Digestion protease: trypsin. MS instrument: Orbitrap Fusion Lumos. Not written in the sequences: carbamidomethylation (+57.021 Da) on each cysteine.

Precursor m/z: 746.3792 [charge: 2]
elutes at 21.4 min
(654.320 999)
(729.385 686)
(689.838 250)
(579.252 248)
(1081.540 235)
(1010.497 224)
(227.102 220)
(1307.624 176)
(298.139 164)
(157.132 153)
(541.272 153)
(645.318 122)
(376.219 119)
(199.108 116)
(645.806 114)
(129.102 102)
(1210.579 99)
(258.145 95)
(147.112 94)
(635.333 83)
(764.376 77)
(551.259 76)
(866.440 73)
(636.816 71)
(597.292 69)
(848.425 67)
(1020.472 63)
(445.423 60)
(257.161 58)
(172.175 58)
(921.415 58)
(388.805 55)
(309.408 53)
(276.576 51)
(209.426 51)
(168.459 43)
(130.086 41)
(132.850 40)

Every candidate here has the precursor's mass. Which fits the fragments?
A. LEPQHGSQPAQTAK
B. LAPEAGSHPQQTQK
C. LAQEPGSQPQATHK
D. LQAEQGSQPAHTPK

B

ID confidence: confident, 99%
Fragment assignments: [(129.102, "y1-H2O"), (130.086, "y1-NH3"), (147.112, "y1"), (157.132, "a2"), (199.108, "int. PE-CO"), (227.102, "int. PE"), (257.161, "y2-H2O"), (258.145, "y2-NH3"), (298.139, "int. APE"), (376.219, "y3"), (541.272, "y10++"), (579.252, "int. PEAGSH"), (645.318, "y12-H2O++"), (645.806, "y12-NH3++"), (654.320, "y12++"), (689.838, "y13++"), (729.385, "y6"), (848.425, "y7-H2O"), (866.440, "y7"), (1010.497, "y9"), (1081.540, "y10"), (1210.579, "y11"), (1307.624, "y12")]